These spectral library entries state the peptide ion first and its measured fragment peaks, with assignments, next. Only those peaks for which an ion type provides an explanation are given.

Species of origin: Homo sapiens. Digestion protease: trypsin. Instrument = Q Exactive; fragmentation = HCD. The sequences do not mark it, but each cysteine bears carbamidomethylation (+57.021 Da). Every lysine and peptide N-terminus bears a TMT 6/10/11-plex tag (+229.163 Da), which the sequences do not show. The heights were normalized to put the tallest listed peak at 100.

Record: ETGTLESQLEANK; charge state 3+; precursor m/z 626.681
(1075.551 24) (b8),(1057.547 9) (b8-H2O),(947.493 19) (b7),(929.481 16) (b7-H2O),
(860.458 73) (b6),(832.462 13) (a6),(803.486 30) (y5),(731.415 90) (b5),
(713.406 12) (b5-H2O),(690.400 77) (y4),(672.391 15) (y4-H2O),(618.331 100) (b4),
(600.319 33) (b4-H2O),(590.336 15) (a4),(561.357 92) (y3),(517.280 16) (b3),
(490.319 59) (y2),(460.261 9) (b2),(376.276 68) (y1),(359.213 16) (b1),
(243.134 19) (int. LE),(230.171 93) (intact tag),(216.098 25) (int. SQ),(215.139 11) (int. TL),
(197.129 9) (int. TL-H2O),(102.055 45) (immonium E),(101.071 43) (immonium Q)
Certainty: confident, 99%

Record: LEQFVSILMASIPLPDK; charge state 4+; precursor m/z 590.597
(1046.605 9) (b7),(1028.589 5) (b7-H2O),(933.512 20) (b6),(915.504 28) (b6-H2O),
(846.477 18) (b5),(798.487 25) (y5),(747.420 46) (b4),(719.425 9) (a4),
(600.354 43) (b3),(588.355 100) (y3),(491.302 20) (y2),(472.293 10) (b2),
(376.275 59) (y1),(343.254 5) (b1),(294.679 30) (y3++),(245.129 5) (int. LM),
(230.169 20) (intact tag),(211.144 8) (int. IP),(183.149 19) (int. IP-CO),(120.081 60) (immonium F)
Certainty: confident, 99%

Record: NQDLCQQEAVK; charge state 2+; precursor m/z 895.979
(1316.585 18) (b9),(1245.550 25) (b8),(1204.646 17) (y8),(1116.519 9) (b7),
(1091.566 8) (y7),(988.460 23) (b6),(931.538 8) (y6),(887.472 50) (precursor-NH3++),
(886.973 8) (precursor-H2O++),(860.411 23) (b5),(832.419 43) (a5),(803.467 6) (y5),
(700.380 25) (b4),(675.424 16) (y4),(587.300 77) (b3),(570.273 4) (b3-NH3),
(546.381 34) (y3),(475.345 26) (y2),(472.271 17) (b2),(444.280 5) (a2),
(376.277 92) (y1),(344.213 22) (b1),(316.219 7) (a1),(230.171 100) (intact tag)
Certainty: confident, 99%